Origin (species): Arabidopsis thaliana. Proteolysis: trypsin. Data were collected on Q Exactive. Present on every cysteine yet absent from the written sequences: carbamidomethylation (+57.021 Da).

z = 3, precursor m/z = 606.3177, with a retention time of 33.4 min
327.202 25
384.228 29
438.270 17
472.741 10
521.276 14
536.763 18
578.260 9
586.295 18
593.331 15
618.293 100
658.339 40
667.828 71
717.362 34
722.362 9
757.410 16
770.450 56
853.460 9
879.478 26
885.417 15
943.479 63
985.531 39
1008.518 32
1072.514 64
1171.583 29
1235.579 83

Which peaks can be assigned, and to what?
521.276 (y_5+), 658.339 (y_6+ +H), 757.410 (y_7+ +V), 943.479 (y_9+ +GE), 1072.514 (y_10+ +E), 536.763 (y_10++), 1235.579 (y_11+ +Y), 618.293 (y_11++), 667.828 (y_12++ +V), 717.362 (y_13++ +V), 384.228 (b_4+), 879.478 (y_9-CH4SO+), 1008.518 (y_10-CH4SO+), 1171.583 (y_11-CH4SO+), 586.295 (y_11-CH4SO++)

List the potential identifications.
GVNLVVYEGEVHAVM[Oxidation]GK (confidence 99%)

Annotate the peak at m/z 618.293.
That's y_11++ at m/z 618.293, in other words the last 11 residues (YEGEVHAVMGK), charge 2+.

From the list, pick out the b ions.
b4.

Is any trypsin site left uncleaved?
No missed sites.

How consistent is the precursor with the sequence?
Calculated m/z: 606.3136; error: +6.8 ppm.